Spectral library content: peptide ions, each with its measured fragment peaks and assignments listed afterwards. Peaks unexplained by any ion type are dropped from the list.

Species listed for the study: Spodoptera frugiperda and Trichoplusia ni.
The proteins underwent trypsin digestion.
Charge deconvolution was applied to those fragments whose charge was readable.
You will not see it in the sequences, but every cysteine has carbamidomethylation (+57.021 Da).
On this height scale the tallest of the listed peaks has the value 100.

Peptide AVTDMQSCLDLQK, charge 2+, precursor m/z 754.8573
[129.102,14%] "y1-H2O"
[130.086,11%] "y1-NH3"
[143.118,100%] "a2"
[147.113,19%] "y1"
[171.113,75%] "b2"
[189.087,7%] "internal TD-CO"
[201.123,11%] "internal VT"
[214.155,7%] "internal LQ-CO"
[217.082,24%] "internal TD"
[229.118,20%] "internal LD"
[242.150,12%] "internal LQ"
[248.070,8%] "internal SC"
[257.161,11%] "y2-H2O"
[258.144,20%] "y2-NH3"
[260.106,12%] "internal MQ"
[272.160,11%] "b3"
[275.171,15%] "y2"
[348.122,8%] "internal TDM"
[369.176,6%] "b4-H2O"
[387.187,15%] "b4"
[388.254,20%] "y3"
[389.152,12%] "internal CLD"
[476.181,16%] "internal TDMQ"
[503.283,23%] "y4"
[616.365,11%] "y5"
[776.397,15%] "y6"
[863.428,49%] "y7"
[974.464,19%] "y8-NH3"
[991.486,13%] "y8"
[1122.528,14%] "y9"
[1237.554,11%] "y10"
[1338.600,12%] "y11"
Certainty: 99%

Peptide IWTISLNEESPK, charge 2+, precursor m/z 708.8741
[129.102,79%] "y1-H2O"
[130.086,14%] "y1-NH3"
[147.113,27%] "y1"
[159.091,48%] "W immonium"
[244.166,29%] "y2"
[272.174,100%] "a2"
[300.171,45%] "b2"
[331.197,29%] "y3"
[383.208,21%] "b3-H2O"
[401.220,19%] "b3"
[444.207,17%] "internal SLNE"
[460.241,13%] "y4"
[903.441,54%] "y8"
[1016.524,24%] "y9"
[1099.560,16%] "y10-H2O"
[1117.572,54%] "y10"
Certainty: 99%

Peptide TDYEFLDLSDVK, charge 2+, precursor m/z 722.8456
[120.081,15%] "F immonium"
[129.102,10%] "y1-H2O"
[130.086,6%] "y1-NH3"
[136.076,100%] "Y immonium"
[147.113,14%] "y1"
[189.087,17%] "a2"
[201.123,5%] "internal LS"
[217.082,34%] "b2"
[229.118,8%] "internal LD"
[233.165,6%] "internal FL-CO"
[246.181,22%] "y2"
[251.103,10%] "internal DY-CO"
[261.160,5%] "internal FL"
[265.118,16%] "internal YE-CO"
[277.118,4%] "internal EF"
[279.097,5%] "internal DY"
[293.113,23%] "internal YE"
[316.151,6%] "internal DLS"
[361.208,8%] "y3"
[362.134,4%] "b3-H2O"
[376.187,10%] "internal FLD"
[380.145,11%] "b3"
[408.140,4%] "internal DYE"
[431.177,7%] "internal DLSD"
[440.181,5%] "internal YEF"
[448.242,13%] "y4"
[491.178,3%] "b4-H2O"
[509.187,4%] "b4"
[561.325,21%] "y5"
[676.351,17%] "y6"
[789.434,17%] "y7"
[936.504,26%] "y8"
[1047.535,4%] "y9-H2O"
[1065.548,9%] "y9"
[1228.608,6%] "y10"
Certainty: 99%

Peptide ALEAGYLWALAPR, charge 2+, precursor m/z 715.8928
[136.076,26%] "Y immonium"
[157.133,100%] "a2"
[159.092,7%] "W immonium"
[173.092,5%] "internal EA-CO"
[175.119,26%] "y1"
[183.076,6%] "internal EA-H2O"
[185.128,71%] "b2"
[201.087,7%] "internal EA"
[215.139,8%] "internal LE-CO"
[243.133,11%] "internal LE"
[255.145,21%] "y2-NH3"
[272.172,40%] "y2"
[292.129,9%] "internal AGY"
[314.171,25%] "b3"
[343.208,31%] "y3"
[371.206,8%] "internal LWA"
[405.212,5%] "internal AGYL"
[442.244,6%] "internal WALA"
[456.293,18%] "y4"
[527.330,38%] "y5"
[577.301,4%] "a6"
[605.292,4%] "b6"
[713.409,73%] "y6"
[826.492,51%] "y7"
[989.555,26%] "y8"
[1046.578,69%] "y9"
[1117.614,62%] "y10"
[1228.645,4%] "y11-H2O"
[1246.657,39%] "y11"
Certainty: 99%